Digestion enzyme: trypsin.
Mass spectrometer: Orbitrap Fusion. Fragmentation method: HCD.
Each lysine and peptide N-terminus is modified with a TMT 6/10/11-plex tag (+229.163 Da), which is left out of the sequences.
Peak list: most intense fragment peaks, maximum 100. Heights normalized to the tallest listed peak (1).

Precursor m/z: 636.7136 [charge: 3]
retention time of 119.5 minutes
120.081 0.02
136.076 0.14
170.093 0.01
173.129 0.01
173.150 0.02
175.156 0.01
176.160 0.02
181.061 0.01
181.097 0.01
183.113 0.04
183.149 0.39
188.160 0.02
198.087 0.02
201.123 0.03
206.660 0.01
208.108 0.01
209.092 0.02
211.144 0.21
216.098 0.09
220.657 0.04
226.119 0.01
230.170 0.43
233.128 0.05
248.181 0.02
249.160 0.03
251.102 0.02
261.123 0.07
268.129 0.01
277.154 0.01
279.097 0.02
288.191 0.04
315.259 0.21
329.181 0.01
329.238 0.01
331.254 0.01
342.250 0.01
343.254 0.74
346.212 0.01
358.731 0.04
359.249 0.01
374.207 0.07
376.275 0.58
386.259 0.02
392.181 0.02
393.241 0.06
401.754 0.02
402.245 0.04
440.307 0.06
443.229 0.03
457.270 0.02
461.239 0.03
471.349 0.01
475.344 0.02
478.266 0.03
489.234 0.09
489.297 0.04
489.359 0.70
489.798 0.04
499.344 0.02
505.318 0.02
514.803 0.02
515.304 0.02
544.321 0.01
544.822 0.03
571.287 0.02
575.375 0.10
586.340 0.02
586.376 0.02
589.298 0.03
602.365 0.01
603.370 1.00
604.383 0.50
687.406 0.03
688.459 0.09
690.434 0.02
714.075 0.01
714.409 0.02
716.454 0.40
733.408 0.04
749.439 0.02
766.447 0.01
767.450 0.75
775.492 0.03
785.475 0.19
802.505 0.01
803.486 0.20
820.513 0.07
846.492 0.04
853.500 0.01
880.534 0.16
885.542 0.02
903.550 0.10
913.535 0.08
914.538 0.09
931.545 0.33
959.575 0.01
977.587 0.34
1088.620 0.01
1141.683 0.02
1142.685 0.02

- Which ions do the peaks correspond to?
  y1 +K 376.275
y2 +L 489.359
y3 +D 604.383
y4 +Y 767.450
y5 +L 880.534
y6 +P 977.587
y6^2 489.297
b1 +I 343.254
b2 +P 440.307
b3 +Y 603.370
b4 +L 716.454
b5 +S 803.486
b6 +Q 931.545
b8 +PL 1141.683
y1-NH3 359.249
y2-H2O 471.349
y3-H2O 586.376
y4-H2O 749.439
y6-H2O 959.575
y7-NH3 1088.620
y7-H2O^2 544.321
b5-H2O 785.475
b6-H2O 913.535
a1 315.259
a3 575.375
a4 688.459
a5 775.492
a6 903.550
int(LS-CO) 173.129
int(LS-H2O) 183.113
int(PL-CO) 183.149
int(SQ-H2O) 198.087
int(LS) 201.123
int(PL) 211.144
int(SQ) 216.098
int(QP) 226.119
int(PY-CO) 233.128
int(YL-CO) 249.160
int(YD-CO) 251.102
int(PY) 261.123
int(YL) 277.154
int(YD) 279.097
int(LSQ) 329.181
int(PYL) 374.207
int(LYD) 392.181
int(PYLS) 461.239
int(PLYD) 489.234
int(PYLSQ) 589.298
imm(Y) 136.076
whole tag 230.170
y6^2 iso1 489.798
b6-H2O iso1 914.538
b8 iso1 1142.685

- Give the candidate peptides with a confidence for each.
  IPYLSQPLYDLK - 99%

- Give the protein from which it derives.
  Poly(U)-binding-splicing factor hfp (hfp, Q8T6B9), residues 40 to 51.

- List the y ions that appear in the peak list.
  y1, y2, y3, y4, y5 and y6.

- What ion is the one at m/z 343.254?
  The ion at m/z 343.254 is b1, corresponding to the first residue (I), charge 1+.